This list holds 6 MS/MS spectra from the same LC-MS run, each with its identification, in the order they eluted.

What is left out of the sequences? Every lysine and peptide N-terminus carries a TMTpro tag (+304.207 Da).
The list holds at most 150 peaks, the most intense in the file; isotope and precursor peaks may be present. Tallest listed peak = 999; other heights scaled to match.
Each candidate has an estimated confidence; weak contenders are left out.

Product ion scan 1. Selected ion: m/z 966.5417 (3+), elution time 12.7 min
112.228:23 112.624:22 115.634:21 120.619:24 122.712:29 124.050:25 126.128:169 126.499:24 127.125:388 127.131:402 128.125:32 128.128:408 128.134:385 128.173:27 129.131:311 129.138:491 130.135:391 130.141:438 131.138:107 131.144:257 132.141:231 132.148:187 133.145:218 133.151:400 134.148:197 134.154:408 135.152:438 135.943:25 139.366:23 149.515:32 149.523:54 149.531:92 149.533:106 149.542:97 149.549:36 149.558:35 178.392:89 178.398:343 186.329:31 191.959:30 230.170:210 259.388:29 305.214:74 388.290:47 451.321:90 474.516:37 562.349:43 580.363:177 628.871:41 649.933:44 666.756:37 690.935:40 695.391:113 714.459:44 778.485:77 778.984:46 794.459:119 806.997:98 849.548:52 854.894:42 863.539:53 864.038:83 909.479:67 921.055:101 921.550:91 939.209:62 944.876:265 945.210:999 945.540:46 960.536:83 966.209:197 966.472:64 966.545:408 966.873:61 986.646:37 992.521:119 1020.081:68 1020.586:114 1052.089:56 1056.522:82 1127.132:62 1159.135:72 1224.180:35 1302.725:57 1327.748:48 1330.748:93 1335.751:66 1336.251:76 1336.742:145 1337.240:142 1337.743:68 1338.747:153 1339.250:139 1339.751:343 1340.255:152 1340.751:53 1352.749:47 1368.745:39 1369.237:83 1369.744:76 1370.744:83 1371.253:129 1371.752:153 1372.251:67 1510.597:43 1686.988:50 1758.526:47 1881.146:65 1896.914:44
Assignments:
126.128 tag reporter
127.125 tag reporter
127.131 tag reporter
128.125 tag reporter
128.128 tag reporter
128.134 tag reporter
129.131 tag reporter
129.138 tag reporter
130.135 tag reporter
130.141 tag reporter
131.138 tag reporter
131.144 tag reporter
132.141 tag reporter
132.148 tag reporter
133.145 tag reporter
133.151 tag reporter
134.148 tag reporter
134.154 tag reporter
135.152 tag reporter
305.214 tag ion
451.321 y1
562.349 y2-18
580.363 y2
649.933 b3^2
695.391 y3
714.459 b4^2
778.485 b5^2
778.984 b5^2 iso1
794.459 y4
806.997 b6^2
863.539 b7^2
864.038 b7^2 iso1
909.479 y5
921.055 b8^2
921.550 b8^2 iso1
944.876 precursor-64^3
945.210 precursor-64^3 iso1
945.540 precursor-64^3 iso2
960.536 precursor-17^3
966.209 precursor^3
966.545 precursor^3 iso1
966.873 precursor^3 iso2
992.521 y6-64
1052.089 b10^2
1056.522 y6
1159.135 b12^2
Ranked matches:
1) KKEEQGIDM[+15.9949]DVDEK as its M+1 isotope | 0.99

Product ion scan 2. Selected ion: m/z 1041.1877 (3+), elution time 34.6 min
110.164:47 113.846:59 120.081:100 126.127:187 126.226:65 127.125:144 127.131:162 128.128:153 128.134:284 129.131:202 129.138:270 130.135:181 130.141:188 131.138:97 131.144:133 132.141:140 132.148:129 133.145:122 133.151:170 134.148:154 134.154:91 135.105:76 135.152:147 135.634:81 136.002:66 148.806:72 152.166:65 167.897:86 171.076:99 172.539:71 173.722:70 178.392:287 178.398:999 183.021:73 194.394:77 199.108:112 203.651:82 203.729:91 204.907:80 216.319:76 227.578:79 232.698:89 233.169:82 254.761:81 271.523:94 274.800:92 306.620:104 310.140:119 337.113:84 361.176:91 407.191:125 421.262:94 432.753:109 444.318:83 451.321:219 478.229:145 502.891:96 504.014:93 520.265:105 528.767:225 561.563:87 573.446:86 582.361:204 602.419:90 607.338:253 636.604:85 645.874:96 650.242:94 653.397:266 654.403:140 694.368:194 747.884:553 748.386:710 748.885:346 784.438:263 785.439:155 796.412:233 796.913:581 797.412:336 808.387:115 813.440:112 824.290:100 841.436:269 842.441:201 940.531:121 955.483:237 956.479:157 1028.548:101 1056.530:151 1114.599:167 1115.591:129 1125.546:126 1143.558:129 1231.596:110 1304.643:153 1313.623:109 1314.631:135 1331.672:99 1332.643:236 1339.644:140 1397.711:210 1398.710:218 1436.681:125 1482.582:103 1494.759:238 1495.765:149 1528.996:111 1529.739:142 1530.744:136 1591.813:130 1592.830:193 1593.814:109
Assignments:
120.081 immonium F
126.127 tag reporter
127.125 tag reporter
127.131 tag reporter
128.128 tag reporter
128.134 tag reporter
129.131 tag reporter
129.138 tag reporter
130.135 tag reporter
130.141 tag reporter
131.138 tag reporter
131.144 tag reporter
132.141 tag reporter
132.148 tag reporter
133.145 tag reporter
133.151 tag reporter
134.148 tag reporter
134.154 tag reporter
135.152 tag reporter
310.140 internal PPD
407.191 internal PPPD
451.321 y1
478.229 internal PPPDA
582.361 y2
607.338 b3
653.397 y3
654.403 y3 iso1
694.368 b4
747.884 y12^2
748.386 y12^2 iso1
748.885 y12^2 iso2
784.438 y4
785.439 y4 iso1
796.412 y13^2
796.913 y13^2 iso1
797.412 y13^2 iso2
813.440 a5
841.436 b5
842.441 b5 iso1
940.531 y6
955.483 b6
956.479 b6 iso1
1056.530 b7
1114.599 y8
1125.546 b8-18
1143.558 b8
1313.623 b10-18
1314.631 y23^2
1397.711 y11
1398.710 y11 iso1
1494.759 y12
1495.765 y12 iso1
1529.739 b12
1530.744 b12 iso1
1591.813 y13
1592.830 y13 iso1
Ranked matches:
1) TSNSFNTSSTPTPPPDASSGVMAMK as its M+1 isotope | 0.99

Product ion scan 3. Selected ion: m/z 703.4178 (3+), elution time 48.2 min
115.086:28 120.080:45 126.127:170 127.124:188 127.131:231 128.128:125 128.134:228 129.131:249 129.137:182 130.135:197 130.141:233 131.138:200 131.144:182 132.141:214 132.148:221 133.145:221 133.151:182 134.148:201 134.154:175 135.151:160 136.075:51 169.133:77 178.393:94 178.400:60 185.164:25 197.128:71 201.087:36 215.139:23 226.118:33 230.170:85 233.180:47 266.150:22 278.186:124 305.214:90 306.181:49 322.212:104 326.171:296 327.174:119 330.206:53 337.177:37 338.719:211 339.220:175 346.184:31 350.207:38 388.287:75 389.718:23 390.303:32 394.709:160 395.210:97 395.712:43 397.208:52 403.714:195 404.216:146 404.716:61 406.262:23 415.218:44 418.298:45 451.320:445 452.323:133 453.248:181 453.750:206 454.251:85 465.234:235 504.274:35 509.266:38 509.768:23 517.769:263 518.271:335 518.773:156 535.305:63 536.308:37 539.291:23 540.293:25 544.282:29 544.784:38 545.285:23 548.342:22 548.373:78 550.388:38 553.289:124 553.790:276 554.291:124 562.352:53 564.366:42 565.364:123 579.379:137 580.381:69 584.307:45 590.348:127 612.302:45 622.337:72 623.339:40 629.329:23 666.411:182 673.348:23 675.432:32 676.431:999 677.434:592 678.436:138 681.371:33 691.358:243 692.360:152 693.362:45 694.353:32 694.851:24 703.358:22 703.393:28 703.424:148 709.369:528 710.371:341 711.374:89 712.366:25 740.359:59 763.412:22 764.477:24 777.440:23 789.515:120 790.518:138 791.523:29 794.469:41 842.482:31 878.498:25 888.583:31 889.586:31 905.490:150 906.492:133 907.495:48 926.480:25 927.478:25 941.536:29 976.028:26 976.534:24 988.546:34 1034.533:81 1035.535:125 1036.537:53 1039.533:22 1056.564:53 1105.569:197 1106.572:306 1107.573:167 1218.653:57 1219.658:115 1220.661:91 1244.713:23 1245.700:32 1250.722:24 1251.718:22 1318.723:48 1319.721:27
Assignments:
126.127 tag reporter
127.124 tag reporter
127.131 tag reporter
128.128 tag reporter
128.134 tag reporter
129.131 tag reporter
129.137 tag reporter
130.135 tag reporter
130.141 tag reporter
131.138 tag reporter
131.144 tag reporter
132.141 tag reporter
132.148 tag reporter
133.145 tag reporter
133.151 tag reporter
134.148 tag reporter
134.154 tag reporter
135.151 tag reporter
305.214 tag ion
326.171 internal PVE
327.174 internal PVE iso1
330.206 y3-17^2
338.719 y3^2
339.220 y3^2 iso1
397.208 internal PVEA
406.262 b1
451.320 y1
452.323 y1 iso1
535.305 b2
536.308 b2 iso1
562.352 y2-17
579.379 y2
580.381 y2 iso1
622.337 b3
623.339 b3 iso1
676.431 y3
677.434 y3 iso1
678.436 y3 iso2
681.371 a4
691.358 b4-18
692.360 b4-18 iso1
693.362 b4-18 iso2
709.369 b4
710.371 b4 iso1
711.374 b4 iso2
789.515 y4
790.518 y4 iso1
791.523 y4 iso2
842.482 y13-17^2
888.583 y5
889.586 y5 iso1
905.490 b6
906.492 b6 iso1
907.495 b6 iso2
1034.533 b7
1035.535 b7 iso1
1036.537 b7 iso2
1105.569 b8
1106.572 b8 iso1
1107.573 b8 iso2
1218.653 b9
1219.658 b9 iso1
1220.661 b9 iso2
Ranked matches:
1) TESSPVEALVLPQK as its M+2 isotope | 0.99

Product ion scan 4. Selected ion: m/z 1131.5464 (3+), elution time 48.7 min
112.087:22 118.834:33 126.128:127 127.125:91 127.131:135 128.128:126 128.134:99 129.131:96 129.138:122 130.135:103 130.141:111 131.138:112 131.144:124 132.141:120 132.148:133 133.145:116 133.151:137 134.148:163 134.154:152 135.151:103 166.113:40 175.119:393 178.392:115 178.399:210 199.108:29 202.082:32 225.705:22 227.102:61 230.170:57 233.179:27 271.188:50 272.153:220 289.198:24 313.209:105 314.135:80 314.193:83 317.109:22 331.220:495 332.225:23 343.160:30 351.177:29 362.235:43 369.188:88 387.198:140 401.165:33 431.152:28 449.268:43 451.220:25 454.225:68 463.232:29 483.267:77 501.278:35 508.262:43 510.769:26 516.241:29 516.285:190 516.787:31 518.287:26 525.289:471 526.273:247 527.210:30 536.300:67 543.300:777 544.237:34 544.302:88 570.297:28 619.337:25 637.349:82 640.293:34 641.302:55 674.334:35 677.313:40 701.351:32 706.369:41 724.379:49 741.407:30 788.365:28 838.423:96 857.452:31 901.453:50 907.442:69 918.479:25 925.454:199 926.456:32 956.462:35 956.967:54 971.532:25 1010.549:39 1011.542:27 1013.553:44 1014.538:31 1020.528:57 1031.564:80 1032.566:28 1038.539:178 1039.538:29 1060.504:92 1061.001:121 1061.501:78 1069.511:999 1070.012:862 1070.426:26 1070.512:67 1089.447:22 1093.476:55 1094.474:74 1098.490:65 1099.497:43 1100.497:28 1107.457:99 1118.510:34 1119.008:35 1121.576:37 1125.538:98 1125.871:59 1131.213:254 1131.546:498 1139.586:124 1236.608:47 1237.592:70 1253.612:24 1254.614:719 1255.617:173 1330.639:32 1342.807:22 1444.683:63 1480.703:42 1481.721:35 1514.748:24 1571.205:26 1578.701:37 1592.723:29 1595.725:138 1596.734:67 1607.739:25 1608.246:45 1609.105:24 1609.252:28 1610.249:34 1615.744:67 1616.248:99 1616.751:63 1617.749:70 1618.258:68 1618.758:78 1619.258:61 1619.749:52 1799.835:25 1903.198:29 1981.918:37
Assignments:
112.087 immonium R-17
126.128 tag reporter
127.125 tag reporter
127.131 tag reporter
128.128 tag reporter
128.134 tag reporter
129.131 tag reporter
129.138 tag reporter
130.135 tag reporter
130.141 tag reporter
131.138 tag reporter
131.144 tag reporter
132.141 tag reporter
132.148 tag reporter
133.145 tag reporter
133.151 tag reporter
134.148 tag reporter
134.154 tag reporter
135.151 tag reporter
166.113 y2^2
175.119 y1
199.108 internal PE-28
202.082 internal SN
227.102 internal PE
272.153 y4^2
313.209 y2-18
314.135 internal TDP
314.193 y2-17
317.109 internal SND
331.220 y2
332.225 y2 iso1
343.160 internal NDL
362.235 b1
369.188 internal PDR
401.165 internal PESS
431.152 internal NSND
449.268 b2
451.220 internal SSYL
516.285 y8^2
516.787 y8^2 iso1
518.287 b3-18
525.289 y4-18
526.273 y4-17
536.300 b3
543.300 y4
544.302 y4 iso1
619.337 b4-18
637.349 b4
641.302 y5-17
674.334 y11^2
677.313 internal PESSYL
706.369 b5-18
724.379 b5
788.365 y6-17
838.423 b6
901.453 y7-17
907.442 b7-18
918.479 y7
925.454 b7
926.456 b7 iso1
956.462 y16^2
956.967 y16^2 iso1
1010.549 a8
1013.553 y8-18
1014.538 y8-17
1020.528 b8-18
1031.564 y8
1032.566 y8 iso1
1038.539 b8
1039.538 b8 iso1
1060.504 y18-18^2
1061.001 y18-18^2 iso1
1061.501 y18-18^2 iso2
1069.511 y18^2
1070.012 y18^2 iso1
1070.512 y18^2 iso2
1118.510 y19-17^2
1119.008 y19-17^2 iso1
1121.576 b9-18
1125.538 precursor-17^3
1125.871 precursor-17^3 iso1
1131.213 precursor^3
1131.546 precursor^3 iso1
1139.586 b9
1236.608 b10-18
1237.592 b10-17
1254.614 b10
1255.617 b10 iso1
1330.639 y11-17
1444.683 y12-17
1480.703 b12
1799.835 b15-18
Ranked matches:
1) GSSTSNSITDPESSYLNSNDLLFDPDRR as its M+1 isotope | 0.99

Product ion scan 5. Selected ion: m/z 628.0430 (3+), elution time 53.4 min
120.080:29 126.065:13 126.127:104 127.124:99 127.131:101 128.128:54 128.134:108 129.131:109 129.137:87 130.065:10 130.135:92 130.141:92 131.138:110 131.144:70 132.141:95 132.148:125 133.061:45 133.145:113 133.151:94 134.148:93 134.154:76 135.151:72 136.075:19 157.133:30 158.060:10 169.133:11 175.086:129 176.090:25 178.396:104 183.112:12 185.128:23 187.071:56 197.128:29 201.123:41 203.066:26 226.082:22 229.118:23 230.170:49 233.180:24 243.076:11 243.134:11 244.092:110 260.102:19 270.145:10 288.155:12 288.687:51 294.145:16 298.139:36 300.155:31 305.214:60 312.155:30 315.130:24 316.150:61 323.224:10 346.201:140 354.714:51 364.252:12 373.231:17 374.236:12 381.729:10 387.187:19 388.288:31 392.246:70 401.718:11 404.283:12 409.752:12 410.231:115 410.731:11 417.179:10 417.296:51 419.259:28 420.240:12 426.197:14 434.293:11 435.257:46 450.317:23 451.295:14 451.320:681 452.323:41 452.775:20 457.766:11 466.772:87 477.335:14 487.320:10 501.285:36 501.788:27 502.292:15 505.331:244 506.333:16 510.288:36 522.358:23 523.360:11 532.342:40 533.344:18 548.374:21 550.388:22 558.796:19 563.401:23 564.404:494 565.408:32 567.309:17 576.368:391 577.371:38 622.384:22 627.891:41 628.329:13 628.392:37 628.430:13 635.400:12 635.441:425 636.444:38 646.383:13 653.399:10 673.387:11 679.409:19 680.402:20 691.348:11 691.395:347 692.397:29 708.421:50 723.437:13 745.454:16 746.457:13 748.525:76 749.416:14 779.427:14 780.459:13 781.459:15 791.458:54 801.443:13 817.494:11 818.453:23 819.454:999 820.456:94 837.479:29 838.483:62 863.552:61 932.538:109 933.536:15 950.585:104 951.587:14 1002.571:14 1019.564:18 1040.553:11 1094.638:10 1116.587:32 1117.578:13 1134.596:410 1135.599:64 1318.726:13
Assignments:
126.127 tag reporter
127.124 tag reporter
127.131 tag reporter
128.128 tag reporter
128.134 tag reporter
129.131 tag reporter
129.137 tag reporter
130.135 tag reporter
130.141 tag reporter
131.138 tag reporter
131.144 tag reporter
132.141 tag reporter
132.148 tag reporter
133.145 tag reporter
133.151 tag reporter
134.148 tag reporter
134.154 tag reporter
135.151 tag reporter
157.133 internal LA-28
183.112 internal IS-18
185.128 internal LA
187.071 internal AD
201.123 internal IS
203.066 internal SD
229.118 internal DI
244.092 internal DQ
298.139 internal ISD-18
300.155 internal LAD
305.214 tag ion
315.130 internal ADQ
316.150 internal ISD
364.252 a1
387.187 internal SDIA
392.246 b1
434.293 y1-17
451.320 y1
452.323 y1 iso1
477.335 a2
487.320 b2-18
505.331 b2
506.333 b2 iso1
532.342 y7^2
548.374 a3
564.404 y2
565.408 y2 iso1
576.368 b3
577.371 b3 iso1
635.441 y3
636.444 y3 iso1
673.387 b4-18
691.395 b4
692.397 b4 iso1
748.525 y4
791.458 a5
801.443 b5-18
819.454 b5
820.456 b5 iso1
863.552 y5
932.538 b6
933.536 b6 iso1
950.585 y6
951.587 y6 iso1
1019.564 b7
1116.587 b8-18
1134.596 b8
1135.599 b8 iso1
1318.726 b10
Ranked matches:
1) SLADQISDIAIK | 0.99

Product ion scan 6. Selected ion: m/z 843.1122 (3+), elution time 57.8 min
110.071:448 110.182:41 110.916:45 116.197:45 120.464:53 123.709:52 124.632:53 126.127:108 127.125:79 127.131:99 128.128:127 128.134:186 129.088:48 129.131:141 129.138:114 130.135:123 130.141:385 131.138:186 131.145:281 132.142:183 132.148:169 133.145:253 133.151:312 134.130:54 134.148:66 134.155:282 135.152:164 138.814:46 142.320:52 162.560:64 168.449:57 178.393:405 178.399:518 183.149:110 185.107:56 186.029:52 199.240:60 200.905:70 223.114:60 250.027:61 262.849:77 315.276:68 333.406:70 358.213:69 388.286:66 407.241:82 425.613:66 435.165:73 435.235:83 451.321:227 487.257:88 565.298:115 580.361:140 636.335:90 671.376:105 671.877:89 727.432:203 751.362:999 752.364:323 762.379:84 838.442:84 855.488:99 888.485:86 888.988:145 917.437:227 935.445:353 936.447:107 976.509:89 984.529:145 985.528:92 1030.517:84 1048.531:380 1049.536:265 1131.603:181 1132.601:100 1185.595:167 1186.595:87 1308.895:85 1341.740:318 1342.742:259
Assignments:
110.071 immonium H
126.127 tag reporter
127.125 tag reporter
127.131 tag reporter
128.128 tag reporter
128.134 tag reporter
129.131 tag reporter
129.138 tag reporter
130.135 tag reporter
130.141 tag reporter
131.138 tag reporter
131.145 tag reporter
132.142 tag reporter
132.148 tag reporter
133.145 tag reporter
133.151 tag reporter
134.148 tag reporter
134.155 tag reporter
135.152 tag reporter
358.213 internal PLF
435.235 internal PSLH
451.321 y1
487.257 internal PLFE
565.298 b2
580.361 y2
636.335 b3
671.376 y8^2
671.877 y8^2 iso1
727.432 y3
751.362 b4
752.364 b4 iso1
762.379 internal PLFEQF
855.488 y4
888.485 y12^2
888.988 y12^2 iso1
917.437 b6-18
935.445 b6
936.447 b6 iso1
984.529 y5
985.528 y5 iso1
1030.517 b7-18
1048.531 b7
1049.536 b7 iso1
1131.603 y6
1132.601 y6 iso1
1185.595 b8
1186.595 b8 iso1
1341.740 y8
1342.742 y8 iso1
Ranked matches:
1) MEADPSLHPLFEQFEK as its M+1 isotope | 0.99

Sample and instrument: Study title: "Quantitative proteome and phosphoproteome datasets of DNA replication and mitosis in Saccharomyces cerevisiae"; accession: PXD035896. The biological source of the sample is Saccharomyces cerevisiae. Experimental condition: strain: W303; material: cells; genotype: wild type; medium: YEPD (yeast extract, peptone, glucose); method: TMT isobaric labelling. Digestion: trypsin. Fragmentation was carried out by HCD.